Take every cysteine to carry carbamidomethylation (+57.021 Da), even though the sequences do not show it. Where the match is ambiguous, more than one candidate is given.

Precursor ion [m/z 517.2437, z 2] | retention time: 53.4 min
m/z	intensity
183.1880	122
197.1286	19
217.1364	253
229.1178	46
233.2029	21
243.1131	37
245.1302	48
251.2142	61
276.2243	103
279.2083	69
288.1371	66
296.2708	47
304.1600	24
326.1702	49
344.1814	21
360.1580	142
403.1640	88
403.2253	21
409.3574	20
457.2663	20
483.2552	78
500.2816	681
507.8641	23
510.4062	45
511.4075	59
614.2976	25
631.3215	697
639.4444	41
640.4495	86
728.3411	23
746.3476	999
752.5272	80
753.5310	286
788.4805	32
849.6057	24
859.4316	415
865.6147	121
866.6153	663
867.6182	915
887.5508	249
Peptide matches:
1) (carb)-MIDMPVER | confident, 99%
Mods: carbamylation on the N-terminus | Chemical formula: C42H72N12O14S2 | Theoretical neutral mass: 1032.4732 Da | Precursor mass error: -0.4 ppm | Intensity explained: 49% | Bond coverage: 6 of 7 | Protein match: RNA-binding protein with serine-rich domain 1 (RNPS1, Q15287) | Protein positions: 189-196
Fragment matches:
183.1880	122	?
197.1286	19	PV internal
217.1364	253	?
229.1178	46	ID internal
233.2029	21	?
243.1131	37	?
245.1302	48	?
251.2142	61	?
276.2243	103	?
279.2083	69	?
288.1371	66	b2
296.2708	47	?
304.1600	24	y2
326.1702	49	PVE internal
344.1814	21	?
360.1580	142	IDM internal
403.1640	88	b3
403.2253	21	y3
409.3574	20	?
457.2663	20	?
483.2552	78	y4-NH3
500.2816	681	y4
507.8641	23	?
510.4062	45	?
511.4075	59	?
614.2976	25	y5-NH3
631.3215	697	y5
639.4444	41	?
640.4495	86	?
728.3411	23	y6-H2O
746.3476	999	y6
752.5272	80	?
753.5310	286	?
788.4805	32	?
849.6057	24	?
859.4316	415	y7
865.6147	121	?
866.6153	663	?
867.6182	915	?
887.5508	249	?

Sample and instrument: Species sampled: Homo sapiens. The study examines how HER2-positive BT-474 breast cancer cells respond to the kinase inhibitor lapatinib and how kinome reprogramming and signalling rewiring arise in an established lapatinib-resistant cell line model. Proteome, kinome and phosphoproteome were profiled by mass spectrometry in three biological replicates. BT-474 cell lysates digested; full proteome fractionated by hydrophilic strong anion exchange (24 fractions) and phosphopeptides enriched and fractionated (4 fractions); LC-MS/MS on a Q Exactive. Enzyme used for proteolysis: trypsin. The data were collected using HCD fragmentation.